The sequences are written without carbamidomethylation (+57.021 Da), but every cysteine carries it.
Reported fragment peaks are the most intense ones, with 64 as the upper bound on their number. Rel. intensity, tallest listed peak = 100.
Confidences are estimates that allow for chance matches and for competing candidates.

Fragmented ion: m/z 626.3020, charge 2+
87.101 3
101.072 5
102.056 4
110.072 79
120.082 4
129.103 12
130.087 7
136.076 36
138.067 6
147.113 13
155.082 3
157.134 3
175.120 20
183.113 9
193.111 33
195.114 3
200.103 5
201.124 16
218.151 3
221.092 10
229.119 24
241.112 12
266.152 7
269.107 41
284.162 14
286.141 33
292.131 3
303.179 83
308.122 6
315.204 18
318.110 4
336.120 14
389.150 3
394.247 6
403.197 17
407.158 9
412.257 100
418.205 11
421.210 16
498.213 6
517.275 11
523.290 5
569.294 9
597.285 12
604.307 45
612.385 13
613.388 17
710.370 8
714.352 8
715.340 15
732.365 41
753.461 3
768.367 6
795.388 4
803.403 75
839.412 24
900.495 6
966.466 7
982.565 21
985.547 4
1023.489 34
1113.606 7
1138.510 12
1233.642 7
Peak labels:
Imm-Q: 101.072
Imm-Y: 136.076
y1: 175.120
internal AQ: 200.103
a2: 201.124
internal GY: 221.092
b2: 229.119
b3: 286.141
internal GYA: 292.131
y2: 303.179
internal DGY: 336.120
internal DGYA: 407.158
y3: 418.205
y4: 517.275
y5: 604.307
y6-H2O: 714.352
y6-NH3: 715.340
y6: 732.365
y7: 803.403
y8: 966.466
y9: 1023.489
y10: 1138.510
Leading candidate: LDGYAQSVDQR
Confidence in the match: confident
Formula: C52H82N16O20
Monoisotopic mass: 1250.5891 Da
Precursor error: +0.3 ppm
Matched intensity: 47%
Order not fixed by the main ion series: none

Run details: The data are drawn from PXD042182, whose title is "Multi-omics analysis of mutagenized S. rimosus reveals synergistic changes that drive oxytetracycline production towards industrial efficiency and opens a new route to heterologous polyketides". organism=Streptomyces rimosus subsp. rimosus. Conditions of this sample: material: cells. The protein sample was treated with trypsin for digestion. The spectra were recorded on Q Exactive HF. Fragment m/z values are singly charged equivalents where a charge could be assigned, and as recorded otherwise.